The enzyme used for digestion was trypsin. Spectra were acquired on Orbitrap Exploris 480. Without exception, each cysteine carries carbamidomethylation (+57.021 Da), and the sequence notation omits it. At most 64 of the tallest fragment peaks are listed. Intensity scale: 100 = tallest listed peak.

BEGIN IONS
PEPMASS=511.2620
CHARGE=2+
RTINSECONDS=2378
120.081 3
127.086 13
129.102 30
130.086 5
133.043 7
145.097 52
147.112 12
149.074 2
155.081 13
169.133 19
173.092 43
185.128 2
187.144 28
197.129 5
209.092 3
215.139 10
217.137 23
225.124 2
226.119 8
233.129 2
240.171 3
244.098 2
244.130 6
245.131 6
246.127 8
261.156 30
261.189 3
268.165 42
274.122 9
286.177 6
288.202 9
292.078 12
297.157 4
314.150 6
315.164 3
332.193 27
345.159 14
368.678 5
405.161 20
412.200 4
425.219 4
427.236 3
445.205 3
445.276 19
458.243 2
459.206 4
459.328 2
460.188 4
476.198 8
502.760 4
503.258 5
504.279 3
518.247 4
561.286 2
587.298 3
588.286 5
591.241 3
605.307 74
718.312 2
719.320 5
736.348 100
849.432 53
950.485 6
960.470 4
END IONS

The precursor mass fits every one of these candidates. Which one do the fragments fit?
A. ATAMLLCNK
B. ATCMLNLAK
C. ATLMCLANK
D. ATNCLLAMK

C, that is, ATLMCLANK.

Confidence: 0.99
Peak identities: 129.102 -> y1-H2O, 130.086 -> y1-NH3, 133.043 -> immonium C(cam), 145.097 -> a2, 147.112 -> y1, 155.081 -> b2-H2O, 173.092 -> b2, 185.128 -> internal-LA, 187.144 -> internal-TL-CO, 197.129 -> internal-TL-H2O, 215.139 -> internal-TL, 217.137 -> internal-LM-CO, 244.130 -> y2-NH3, 245.131 -> internal-LM, 246.127 -> internal-CL-CO, 261.156 -> y2, 268.165 -> b3-H2O, 274.122 -> internal-CL, 286.177 -> b3, 292.078 -> internal-MC, 315.164 -> y3-NH3, 332.193 -> y3, 345.159 -> internal-CLA, 368.678 -> y6²⁺, 405.161 -> internal-LMC, 425.219 -> y7²⁺, 445.276 -> y4, 476.198 -> internal-MCLA, 518.247 -> internal-LMCL, 588.286 -> y5-NH3, 605.307 -> y5, 719.320 -> y6-NH3, 736.348 -> y6, 849.432 -> y7, 950.485 -> y8